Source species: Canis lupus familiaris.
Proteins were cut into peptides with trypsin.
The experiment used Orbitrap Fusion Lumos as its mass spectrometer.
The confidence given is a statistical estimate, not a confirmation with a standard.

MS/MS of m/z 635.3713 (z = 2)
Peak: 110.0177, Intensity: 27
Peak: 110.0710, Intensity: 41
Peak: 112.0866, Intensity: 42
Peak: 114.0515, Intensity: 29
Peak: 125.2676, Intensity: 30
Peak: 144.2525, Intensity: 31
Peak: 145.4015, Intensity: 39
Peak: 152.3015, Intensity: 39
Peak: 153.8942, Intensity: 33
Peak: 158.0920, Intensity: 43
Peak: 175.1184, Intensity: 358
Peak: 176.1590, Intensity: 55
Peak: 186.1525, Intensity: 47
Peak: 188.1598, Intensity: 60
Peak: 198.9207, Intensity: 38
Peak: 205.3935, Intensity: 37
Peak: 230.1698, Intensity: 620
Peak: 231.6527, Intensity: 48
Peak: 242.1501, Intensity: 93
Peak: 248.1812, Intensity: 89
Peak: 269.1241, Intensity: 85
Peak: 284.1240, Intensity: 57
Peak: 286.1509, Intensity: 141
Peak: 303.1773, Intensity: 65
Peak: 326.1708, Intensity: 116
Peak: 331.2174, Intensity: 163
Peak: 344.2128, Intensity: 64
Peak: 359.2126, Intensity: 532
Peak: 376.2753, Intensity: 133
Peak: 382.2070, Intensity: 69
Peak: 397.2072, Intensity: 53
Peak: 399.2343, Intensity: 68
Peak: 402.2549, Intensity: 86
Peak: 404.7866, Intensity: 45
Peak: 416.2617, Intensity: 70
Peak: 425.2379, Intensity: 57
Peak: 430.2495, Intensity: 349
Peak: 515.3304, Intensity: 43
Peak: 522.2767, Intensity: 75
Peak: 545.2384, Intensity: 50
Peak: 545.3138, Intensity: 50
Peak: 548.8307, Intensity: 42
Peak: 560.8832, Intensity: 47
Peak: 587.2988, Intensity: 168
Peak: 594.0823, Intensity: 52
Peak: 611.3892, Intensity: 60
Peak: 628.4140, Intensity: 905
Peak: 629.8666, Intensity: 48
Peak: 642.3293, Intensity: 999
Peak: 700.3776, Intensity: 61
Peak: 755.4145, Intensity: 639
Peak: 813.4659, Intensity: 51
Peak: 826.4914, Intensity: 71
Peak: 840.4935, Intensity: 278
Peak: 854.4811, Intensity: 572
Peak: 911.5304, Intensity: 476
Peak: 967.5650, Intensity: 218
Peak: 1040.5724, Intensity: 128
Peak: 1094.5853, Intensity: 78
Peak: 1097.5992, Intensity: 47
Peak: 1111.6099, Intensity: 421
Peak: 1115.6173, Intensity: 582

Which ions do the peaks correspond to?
{"112.0866": "R-NH3 immonium", "158.0920": "y1-NH3+", "175.1184": "y1+", "230.1698": "cleaved tag", "242.1501": "internal-LQ", "284.1240": "internal-APD", "286.1509": "y2-NH3+", "303.1773": "y2+", "326.1708": "internal-PDL", "331.2174": "a1+", "359.2126": "b1+", "397.2072": "internal-APDL", "399.2343": "y3-NH3+", "402.2549": "a2+", "416.2617": "y3+", "425.2379": "internal-PDLV", "430.2495": "b2+", "515.3304": "y4+", "611.3892": "y5-NH3+", "628.4140": "y5+", "642.3293": "b4+", "755.4145": "b5+", "826.4914": "a6+", "840.4935": "y7+", "854.4811": "b6+", "911.5304": "y8+", "967.5650": "b7+"}

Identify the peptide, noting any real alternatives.
(tmt)-EAPDLVLQR
Probability correct: 99%